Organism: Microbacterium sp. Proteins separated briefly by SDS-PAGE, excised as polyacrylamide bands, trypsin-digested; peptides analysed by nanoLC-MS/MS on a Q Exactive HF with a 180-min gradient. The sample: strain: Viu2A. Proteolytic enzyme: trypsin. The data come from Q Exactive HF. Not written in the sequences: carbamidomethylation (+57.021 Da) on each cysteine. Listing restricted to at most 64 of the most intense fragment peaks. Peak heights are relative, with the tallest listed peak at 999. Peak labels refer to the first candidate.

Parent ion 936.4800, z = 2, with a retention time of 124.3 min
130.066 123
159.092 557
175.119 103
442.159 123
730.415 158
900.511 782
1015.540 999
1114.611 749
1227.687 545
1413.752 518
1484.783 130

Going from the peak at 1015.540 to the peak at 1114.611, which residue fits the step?
The spacing of 99.071 matches valine (V), whose residue mass is 99.068.

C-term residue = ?
R (arginine).

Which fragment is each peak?
175.119 -> y1 +R; 730.415 -> y6; 900.511 -> y8 +GI; 1015.540 -> y9 +D; 1114.611 -> y10 +V; 1227.687 -> y11 +L; 1413.752 -> y13 +GE; 1484.783 -> y14 +A; 159.092 -> imm. W

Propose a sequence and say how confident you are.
{"WSNAGELVDGIEELAIR": 0.99}

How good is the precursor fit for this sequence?
Error +1.6 ppm vs. calculated m/z 936.4785.